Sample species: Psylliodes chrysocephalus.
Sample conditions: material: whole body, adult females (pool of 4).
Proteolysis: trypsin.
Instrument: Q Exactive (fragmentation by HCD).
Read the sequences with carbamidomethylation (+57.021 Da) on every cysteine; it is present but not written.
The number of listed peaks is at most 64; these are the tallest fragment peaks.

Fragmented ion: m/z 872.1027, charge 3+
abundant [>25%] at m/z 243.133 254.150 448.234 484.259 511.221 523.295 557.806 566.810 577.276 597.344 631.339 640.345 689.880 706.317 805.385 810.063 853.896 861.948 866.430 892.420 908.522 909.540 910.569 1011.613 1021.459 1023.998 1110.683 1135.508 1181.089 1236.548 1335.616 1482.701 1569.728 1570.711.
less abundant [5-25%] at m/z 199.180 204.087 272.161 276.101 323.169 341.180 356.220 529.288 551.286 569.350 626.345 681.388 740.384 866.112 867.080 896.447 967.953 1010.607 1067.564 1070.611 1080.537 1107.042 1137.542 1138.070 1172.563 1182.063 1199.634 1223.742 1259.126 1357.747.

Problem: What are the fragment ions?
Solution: y3 +ICR (448.234) | y4 +E (577.276) | y5 +E (706.317) | y6 +V (805.385) | y7 +S (892.420) | y8 +E (1021.459) | y9 +N (1135.508) | y10 +T (1236.548) | y11 +V (1335.616) | y12 +F (1482.701) | y13 +S (1569.728) | y14²⁺ +H (853.896) | y17²⁺ +INI (1023.998) | y18²⁺ +L (1080.537) | y20²⁺ +SN (1181.089) | y22²⁺ +GV (1259.126) | b3 +PGV (254.150) | b4 +S (341.180) | b7 +NLI (681.388) | b9 +NI (908.522) | b10²⁺ +H (523.295) | b11²⁺ +S (566.810) | b12²⁺ +F (640.345) | b13²⁺ +V (689.880) | b16²⁺ +TNE (861.948) | y20-NH3²⁺ (1172.563) | b4-H2O (323.169) | b6-NH3 (551.286) | b11-H2O²⁺ (557.806) | b12-H2O²⁺ (631.339) | b17-H2O²⁺ (896.447) | parent-H2O³⁺ (866.112) | parent-NH3³⁺ (866.430) | int EI (243.133)

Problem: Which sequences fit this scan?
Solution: {"PGVSNLINIHSFVTNESVEEICR": "very high"}

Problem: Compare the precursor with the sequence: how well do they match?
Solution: Theoretical m/z 872.1025; mass error +0.2 ppm.